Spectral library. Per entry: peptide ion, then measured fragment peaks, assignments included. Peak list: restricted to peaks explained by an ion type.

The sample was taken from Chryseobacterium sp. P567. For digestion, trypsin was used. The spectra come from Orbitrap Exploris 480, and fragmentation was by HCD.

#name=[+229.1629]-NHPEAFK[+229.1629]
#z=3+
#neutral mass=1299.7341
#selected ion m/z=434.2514
peak_mz | RA | assignment
:--- | :--- | :---
110.071 | 27 | H immonium
120.081 | 9 | F immonium
199.108 | 41 | int(PE-CO)
227.103 | 38 | int(PE)
230.170 | 29 | whole tag
241.140 | 12 | b2++
262.176 | 4 | y2++
289.665 | 3 | b3++
298.140 | 14 | int(PEA)
316.218 | 11 | a1
344.213 | 84 | b1
345.673 | 2 | b4-NH3++
354.187 | 21 | b4++
376.276 | 44 | y1
389.707 | 5 | b5++
401.736 | 4 | y5-H2O++
410.742 | 9 | y5++
453.277 | 69 | a2
464.245 | 9 | b2-NH3
481.272 | 100 | b2
523.344 | 45 | y2
594.381 | 81 | y3
705.413 | 15 | y4-H2O
707.368 | 3 | b4
723.423 | 47 | y4
820.475 | 10 | y5
Conf.: 99%

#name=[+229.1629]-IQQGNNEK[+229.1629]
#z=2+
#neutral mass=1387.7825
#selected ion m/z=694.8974
peak_mz | RA | assignment
:--- | :--- | :---
230.170 | 100 | whole tag
315.259 | 32 | a1
343.255 | 46 | b1
376.275 | 38 | y1
471.312 | 34 | b2
505.317 | 7 | y2
571.375 | 9 | a3
599.370 | 15 | b3
619.360 | 6 | y3
685.887 | 9 | precursor-H2O++
686.385 | 49 | precursor-NH3++
733.405 | 13 | y4
770.427 | 11 | b5
790.422 | 38 | y5
918.483 | 19 | y6
1013.521 | 20 | b7
1029.515 | 18 | y7-NH3
1046.540 | 38 | y7
Conf.: 99%

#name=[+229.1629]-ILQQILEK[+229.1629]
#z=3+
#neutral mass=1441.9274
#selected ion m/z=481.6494
peak_mz | RA | assignment
:--- | :--- | :---
230.170 | 33 | whole tag
242.150 | 5 | int(LQ)
315.259 | 11 | a1
343.254 | 43 | b1
376.275 | 69 | y1
428.344 | 3 | a2
456.338 | 75 | b2
487.308 | 12 | y2-H2O
505.318 | 86 | y2
556.404 | 7 | a3
584.396 | 82 | b3
618.402 | 100 | y3
684.460 | 17 | a4
695.428 | 4 | b4-NH3
712.455 | 85 | b4
731.485 | 13 | y4
797.543 | 4 | a5
825.538 | 10 | b5
Conf.: 99%

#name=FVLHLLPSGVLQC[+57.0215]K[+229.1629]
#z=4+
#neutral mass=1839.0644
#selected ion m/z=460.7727
peak_mz | RA | assignment
:--- | :--- | :---
110.071 | 33 | H immonium
120.081 | 62 | F immonium
133.043 | 10 | C(cam) immonium
219.149 | 10 | a2
224.103 | 9 | int(PSG-H2O)
230.170 | 41 | whole tag
242.113 | 9 | int(PSG)
242.150 | 5 | int(LQ)
247.144 | 6 | b2
251.150 | 10 | int(LH)
268.656 | 8 | y2++
341.182 | 8 | int(PSGV)
364.235 | 11 | int(LHL)
376.276 | 100 | y1
463.305 | 5 | int(VLHL)
469.291 | 8 | a4
497.287 | 17 | b4
536.306 | 89 | y2
582.375 | 11 | a5
610.370 | 37 | b5
647.338 | 42 | y3-NH3
664.363 | 24 | y3
695.461 | 5 | a6
723.454 | 49 | b6
946.550 | 8 | b9-H2O
964.559 | 21 | b9
1063.626 | 5 | b10
Conf.: 99%